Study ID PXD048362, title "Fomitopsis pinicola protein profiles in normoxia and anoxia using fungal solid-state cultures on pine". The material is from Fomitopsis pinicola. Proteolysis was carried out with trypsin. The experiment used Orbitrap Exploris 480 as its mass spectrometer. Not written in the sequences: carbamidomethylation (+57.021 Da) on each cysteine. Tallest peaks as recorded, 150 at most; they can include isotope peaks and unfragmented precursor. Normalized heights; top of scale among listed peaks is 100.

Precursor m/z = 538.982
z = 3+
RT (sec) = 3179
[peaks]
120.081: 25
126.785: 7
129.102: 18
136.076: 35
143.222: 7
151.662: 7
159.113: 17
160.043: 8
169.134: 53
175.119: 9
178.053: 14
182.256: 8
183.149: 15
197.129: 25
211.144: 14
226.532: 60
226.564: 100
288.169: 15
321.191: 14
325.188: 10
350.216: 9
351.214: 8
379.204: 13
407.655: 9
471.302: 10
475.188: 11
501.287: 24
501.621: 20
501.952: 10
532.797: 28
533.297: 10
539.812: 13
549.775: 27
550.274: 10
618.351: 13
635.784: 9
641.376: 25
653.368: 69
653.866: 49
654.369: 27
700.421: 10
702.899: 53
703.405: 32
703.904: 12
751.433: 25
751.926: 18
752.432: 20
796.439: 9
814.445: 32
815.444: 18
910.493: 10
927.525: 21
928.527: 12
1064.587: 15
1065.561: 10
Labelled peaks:
  129.102 y1-H2O
  183.149 a2
  211.144 b2
  325.188 int. PVAG
  350.216 y6 2+
  471.302 y4
  501.287 y14 3+
  501.621 y14 3+ isotope
  501.952 y14 3+ 2nd isotope
  532.797 y9 2+
  533.297 y9 2+ isotope
  653.368 y12 2+
  653.866 y12 2+ isotope
  654.369 y12 2+ 2nd isotope
  702.899 y13 2+
  703.405 y13 2+ isotope
  703.904 y13 2+ 2nd isotope
  751.433 y14 2+
  796.439 y7-H2O
  814.445 y7
  815.444 y7 isotope
  910.493 y8-NH3
  927.525 y8
  928.527 y8 isotope
  1064.587 y9
Peptide call: LPVAGLHIDLDRAPK (confident)
Mods: none
Chemical formula: C73H123N21O20
Theoretical neutral mass: 1613.9253 Da
Matched intensity: 48%
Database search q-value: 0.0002
Observed mass: 1613.924 Da